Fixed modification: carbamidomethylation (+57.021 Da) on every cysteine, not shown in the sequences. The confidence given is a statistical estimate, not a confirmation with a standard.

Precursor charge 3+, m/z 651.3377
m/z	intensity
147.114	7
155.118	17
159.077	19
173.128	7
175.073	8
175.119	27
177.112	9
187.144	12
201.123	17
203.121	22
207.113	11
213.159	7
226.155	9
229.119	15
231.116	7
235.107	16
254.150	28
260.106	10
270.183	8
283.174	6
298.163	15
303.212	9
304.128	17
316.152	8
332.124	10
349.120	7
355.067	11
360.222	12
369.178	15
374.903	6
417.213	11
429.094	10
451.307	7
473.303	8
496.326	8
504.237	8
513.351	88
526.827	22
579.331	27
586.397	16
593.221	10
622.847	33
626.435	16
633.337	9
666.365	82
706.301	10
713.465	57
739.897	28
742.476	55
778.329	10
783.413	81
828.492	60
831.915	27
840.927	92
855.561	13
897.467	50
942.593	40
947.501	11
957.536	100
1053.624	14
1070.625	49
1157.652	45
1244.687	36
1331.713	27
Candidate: GTLDSFSSSLEDSLPIKR
Conf.: firm, 99%
Chemical formula: C84H138N22O31; Monoisotopic mass: 1950.9898 Da; Share of listed intensity explained: 71%
Ion assignments: b2+ at 159.077, internal-SL-CO at 173.128, internal-SS at 175.073, y1+ at 175.119, internal-SL at 201.123, internal-SF-CO at 207.113, internal-LD at 229.119, internal-SF at 235.107, b3-H2O+ at 254.150, y2+ at 303.212, internal-LDS at 316.152, b4-H2O+ at 369.178, y4-NH3+ at 496.326, y4+ at 513.351, y10++ at 579.331, y11++ at 622.847, y5+ at 626.435, y12++ at 666.365, y6+ at 713.465, y13++ at 739.897, y14++ at 783.413, y7+ at 828.492, y15-H2O++ at 831.915, y15++ at 840.927, y16++ at 897.467, y8+ at 957.536, y9+ at 1070.625, y10+ at 1157.652, y11+ at 1244.687, y12+ at 1331.713

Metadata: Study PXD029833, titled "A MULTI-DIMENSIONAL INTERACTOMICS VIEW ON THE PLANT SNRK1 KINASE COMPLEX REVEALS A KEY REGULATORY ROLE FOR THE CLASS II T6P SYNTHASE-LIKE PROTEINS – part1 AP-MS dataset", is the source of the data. The specimen is from Arabidopsis thaliana. Proteins were digested with trypsin.